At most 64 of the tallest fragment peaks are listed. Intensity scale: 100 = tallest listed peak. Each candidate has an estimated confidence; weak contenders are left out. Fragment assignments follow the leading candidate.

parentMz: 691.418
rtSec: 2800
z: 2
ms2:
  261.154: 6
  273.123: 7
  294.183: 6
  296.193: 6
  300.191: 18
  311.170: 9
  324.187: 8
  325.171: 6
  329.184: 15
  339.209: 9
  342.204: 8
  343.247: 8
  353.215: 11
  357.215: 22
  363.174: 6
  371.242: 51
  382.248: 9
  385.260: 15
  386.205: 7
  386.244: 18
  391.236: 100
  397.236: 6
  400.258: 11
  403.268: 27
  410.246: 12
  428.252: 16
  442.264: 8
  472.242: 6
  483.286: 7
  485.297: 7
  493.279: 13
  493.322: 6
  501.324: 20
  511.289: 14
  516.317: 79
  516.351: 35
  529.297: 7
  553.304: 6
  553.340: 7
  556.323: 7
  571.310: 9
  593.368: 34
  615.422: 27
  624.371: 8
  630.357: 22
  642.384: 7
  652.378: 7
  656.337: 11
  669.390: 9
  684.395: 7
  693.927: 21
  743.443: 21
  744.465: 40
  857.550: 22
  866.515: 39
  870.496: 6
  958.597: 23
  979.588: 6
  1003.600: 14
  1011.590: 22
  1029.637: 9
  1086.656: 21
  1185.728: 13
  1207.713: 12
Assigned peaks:
516.32 → y4+
1011.59 → y9+
371.24 → b3+ +TLR
866.52 → b8+
1207.71 → b11+ +LID
273.12 → y2-NH3+
386.21 → y3-NH3+
343.25 → a3+
342.20 → int LDL
Putative peptide: TLRPVALDLIDR 90%
PTMs: none; Molecular formula: C61H108N18O18; Matched intensity: 22%; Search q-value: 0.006; Observed mass: 1380.821 Da

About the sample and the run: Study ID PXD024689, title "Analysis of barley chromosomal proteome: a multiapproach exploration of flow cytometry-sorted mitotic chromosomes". Biological source: Hordeum vulgare. Sample details: strain: Morex. The peptides result from digestion with trypsin. The mass spectrometer was maXis.